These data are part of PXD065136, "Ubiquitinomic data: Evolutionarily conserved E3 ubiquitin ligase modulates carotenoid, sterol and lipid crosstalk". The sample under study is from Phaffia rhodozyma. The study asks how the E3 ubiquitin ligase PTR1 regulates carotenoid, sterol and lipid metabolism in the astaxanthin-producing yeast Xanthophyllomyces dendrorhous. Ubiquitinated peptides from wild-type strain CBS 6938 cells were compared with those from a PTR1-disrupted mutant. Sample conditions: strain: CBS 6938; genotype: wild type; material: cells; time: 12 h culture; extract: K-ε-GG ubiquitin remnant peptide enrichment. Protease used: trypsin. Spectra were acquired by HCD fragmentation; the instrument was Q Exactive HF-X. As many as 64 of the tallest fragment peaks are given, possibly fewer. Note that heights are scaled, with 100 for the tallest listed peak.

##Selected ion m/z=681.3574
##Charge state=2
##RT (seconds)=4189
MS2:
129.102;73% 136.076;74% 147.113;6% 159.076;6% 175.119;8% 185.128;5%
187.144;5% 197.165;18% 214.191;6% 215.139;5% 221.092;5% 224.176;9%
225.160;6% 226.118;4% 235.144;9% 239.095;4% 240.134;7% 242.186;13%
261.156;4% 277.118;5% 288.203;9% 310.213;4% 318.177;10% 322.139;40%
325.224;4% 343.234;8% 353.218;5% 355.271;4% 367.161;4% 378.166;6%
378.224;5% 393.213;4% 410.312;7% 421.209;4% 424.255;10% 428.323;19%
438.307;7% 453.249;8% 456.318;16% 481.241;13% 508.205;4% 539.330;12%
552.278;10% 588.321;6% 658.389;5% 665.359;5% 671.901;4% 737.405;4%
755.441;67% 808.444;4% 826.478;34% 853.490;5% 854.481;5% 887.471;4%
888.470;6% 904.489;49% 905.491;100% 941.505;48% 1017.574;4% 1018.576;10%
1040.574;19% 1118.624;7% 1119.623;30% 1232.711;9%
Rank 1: TGYVDAPAGIEIR, probability 0.99
Modifications: none
From protein: quinol--cytochrome-c reductase (A0A0F7SM11)
Position in protein: 206-218
Labelled peaks: 175.119 is y1+, 288.203 is y2+, 658.389 is y6+, 755.441 is y7+, 378.224 is y7++, 826.478 is y8+, 941.505 is y9+, 1040.574 is y10+, 159.076 is b2+, 322.139 is b3+, 421.209 is b4+, 393.213 is a4+, 226.118 is int PAG, 240.134 is int APA, 378.166 is int YVD, 136.076 is Imm-Y